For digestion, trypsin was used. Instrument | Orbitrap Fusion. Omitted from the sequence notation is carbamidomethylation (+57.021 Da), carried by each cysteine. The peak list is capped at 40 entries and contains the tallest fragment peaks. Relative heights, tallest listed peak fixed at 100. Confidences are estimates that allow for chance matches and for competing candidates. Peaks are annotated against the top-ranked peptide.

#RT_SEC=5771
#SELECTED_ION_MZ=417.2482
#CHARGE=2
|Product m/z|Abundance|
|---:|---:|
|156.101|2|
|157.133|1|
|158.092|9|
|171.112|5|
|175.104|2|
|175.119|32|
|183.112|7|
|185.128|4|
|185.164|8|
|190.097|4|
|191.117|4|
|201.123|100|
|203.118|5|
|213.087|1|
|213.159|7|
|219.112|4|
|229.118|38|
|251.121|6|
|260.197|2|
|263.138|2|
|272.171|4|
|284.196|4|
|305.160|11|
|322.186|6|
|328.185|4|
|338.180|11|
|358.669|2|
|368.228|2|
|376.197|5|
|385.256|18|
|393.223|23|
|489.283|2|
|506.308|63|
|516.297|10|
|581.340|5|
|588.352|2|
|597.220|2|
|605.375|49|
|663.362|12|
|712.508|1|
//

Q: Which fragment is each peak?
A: y1 = 175.12; y2 = 322.19; y3 = 393.22; y4 = 506.31; y5 = 605.38; b2 = 229.12; b3 = 328.19; y1-17 = 158.09; y2-17 = 305.16; y3-17 = 376.20; y4-17 = 489.28; y5-17 = 588.35; a2 = 201.12; internal-LA-28 = 157.13; internal-LA = 185.13; internal-LV-28 = 185.16; internal-AF-28 = 191.12; internal-LV = 213.16; internal-AF = 219.11; internal-VLA = 284.20

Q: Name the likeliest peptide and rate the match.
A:
  DLVLAFR (99%)